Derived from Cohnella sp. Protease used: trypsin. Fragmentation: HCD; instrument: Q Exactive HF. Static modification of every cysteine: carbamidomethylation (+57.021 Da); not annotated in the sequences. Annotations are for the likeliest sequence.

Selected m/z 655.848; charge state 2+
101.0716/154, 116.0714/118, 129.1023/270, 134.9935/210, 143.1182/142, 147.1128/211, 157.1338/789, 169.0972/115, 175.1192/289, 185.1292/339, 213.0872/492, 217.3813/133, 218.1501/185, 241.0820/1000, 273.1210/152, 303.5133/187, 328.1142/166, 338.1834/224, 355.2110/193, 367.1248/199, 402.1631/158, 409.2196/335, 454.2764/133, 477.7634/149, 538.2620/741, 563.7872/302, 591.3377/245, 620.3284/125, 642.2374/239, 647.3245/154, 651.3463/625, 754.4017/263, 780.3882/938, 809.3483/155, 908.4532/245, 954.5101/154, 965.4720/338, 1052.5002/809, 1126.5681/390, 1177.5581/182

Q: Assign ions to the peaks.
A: 147.1128 y1 +K, 218.1501 y2 +A, 355.2110 y3 +H, 454.2764 y4 +V, 591.3377 y5 +H, 754.4017 y6 +Y, 954.5101 y8 +SI, 477.7634 y8²⁺, 1126.5681 y10 +GD, 563.7872 y10²⁺, 620.3284 y11²⁺ +L, 185.1292 b2 +AL, 129.1023 y1-H2O, 338.1834 y3-NH3, 157.1338 a2

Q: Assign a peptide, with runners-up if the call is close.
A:
#1 ALGDSIYHVHAK (near certain)

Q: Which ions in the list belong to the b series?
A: b2.

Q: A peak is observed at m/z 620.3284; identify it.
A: It is y11²⁺ at m/z 620.3284: the last 11 residues (LGDSIYHVHAK), charge 2+.